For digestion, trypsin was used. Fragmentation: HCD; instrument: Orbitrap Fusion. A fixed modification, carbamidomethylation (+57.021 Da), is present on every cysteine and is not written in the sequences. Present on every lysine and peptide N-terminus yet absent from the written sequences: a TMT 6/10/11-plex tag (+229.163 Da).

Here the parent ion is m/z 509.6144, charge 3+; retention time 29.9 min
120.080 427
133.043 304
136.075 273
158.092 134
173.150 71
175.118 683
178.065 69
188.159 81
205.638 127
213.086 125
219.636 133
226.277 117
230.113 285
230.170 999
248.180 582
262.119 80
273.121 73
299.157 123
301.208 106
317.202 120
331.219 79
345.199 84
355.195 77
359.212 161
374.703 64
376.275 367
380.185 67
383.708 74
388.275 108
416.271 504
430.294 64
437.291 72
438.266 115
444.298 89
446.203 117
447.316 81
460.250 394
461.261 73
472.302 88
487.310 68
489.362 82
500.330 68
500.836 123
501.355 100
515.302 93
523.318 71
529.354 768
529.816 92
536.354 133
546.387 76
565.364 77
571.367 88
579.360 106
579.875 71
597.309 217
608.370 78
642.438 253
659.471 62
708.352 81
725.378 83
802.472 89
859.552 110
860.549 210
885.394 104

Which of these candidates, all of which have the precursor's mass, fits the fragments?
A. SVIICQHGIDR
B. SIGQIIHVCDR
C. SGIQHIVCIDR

Option: A; peptide: SVIICQHGIDR. b and y ions matched in the spectrum: 11 for A, 4 for B and 3 for C.

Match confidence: 99%
Ions assigned:
133.04: imm(C(cam))
158.09: y1-NH3
175.12: y1
230.17: intact tag
273.12: y2-NH3
299.16: y5++
317.20: b1
388.28: a2
416.27: b2
460.25: y4
501.36: a3
529.35: b3
597.31: y5
642.44: b4
725.38: y6
802.47: b5
885.39: y7